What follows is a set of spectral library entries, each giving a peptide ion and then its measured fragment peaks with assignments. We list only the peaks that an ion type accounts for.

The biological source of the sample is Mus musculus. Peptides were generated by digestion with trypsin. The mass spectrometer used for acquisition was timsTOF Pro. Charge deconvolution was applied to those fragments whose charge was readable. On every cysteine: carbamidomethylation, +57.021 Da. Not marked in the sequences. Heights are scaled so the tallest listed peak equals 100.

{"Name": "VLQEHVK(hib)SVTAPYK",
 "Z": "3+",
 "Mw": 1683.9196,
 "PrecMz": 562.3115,
 "peakList": {"579.311": [3, "y5"], "608.339": [4, "y10++"], "706.389": [2, "b6"], "765.417": [2, "y7"], "920.519": [3, "b7"], "1007.542": [1, "b8"], "1344.719": [6, "y11"], "1454.771": [3, "y12-H2O"], "1472.770": [49, "y12"], "1585.851": [14, "y13"], "1684.922": [100, "p"]}}
Reliability: 90%